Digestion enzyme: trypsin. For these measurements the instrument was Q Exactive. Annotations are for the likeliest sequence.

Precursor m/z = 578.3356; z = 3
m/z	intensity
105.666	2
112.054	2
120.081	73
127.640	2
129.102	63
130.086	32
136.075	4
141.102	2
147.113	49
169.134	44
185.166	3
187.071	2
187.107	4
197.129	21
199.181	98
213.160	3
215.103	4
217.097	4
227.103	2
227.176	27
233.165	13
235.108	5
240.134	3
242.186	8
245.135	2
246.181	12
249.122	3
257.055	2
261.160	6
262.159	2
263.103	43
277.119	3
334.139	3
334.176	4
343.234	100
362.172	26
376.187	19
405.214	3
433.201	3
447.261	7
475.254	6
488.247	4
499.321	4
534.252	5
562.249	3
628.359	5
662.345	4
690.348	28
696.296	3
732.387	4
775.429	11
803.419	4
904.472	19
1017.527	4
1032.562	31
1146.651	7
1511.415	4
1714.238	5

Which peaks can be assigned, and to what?
ion	m/z
y1 +K	147.11
y2 +V	246.18
y3 +P	343.23
y5 +GV	499.32
y6 +E	628.36
y7 +F	775.43
y8 +E	904.47
y9 +K	1032.56
b2 +IL	227.18
y1-H2O	129.10
y1-NH3	130.09
a2	199.18
internal-VP-CO	169.13
internal-VI-CO	185.17
internal-EG	187.07
internal-DV-CO	187.11
internal-VP	197.13
internal-VI	213.16
internal-DV	215.10
internal-LF-CO	233.17
internal-FD-CO	235.11
internal-IK	242.19
internal-EF-CO	249.12
internal-LF	261.16
internal-FD	263.10
internal-EF	277.12
internal-FEG	334.14
internal-FDV	362.17
internal-LFD	376.19
internal-KEF	405.21
internal-LFDV	475.25
internal-KEFE	534.25
imm. F	120.08

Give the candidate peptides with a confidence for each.
ILFDVIKEFEGVPVK
Reliability: 0.99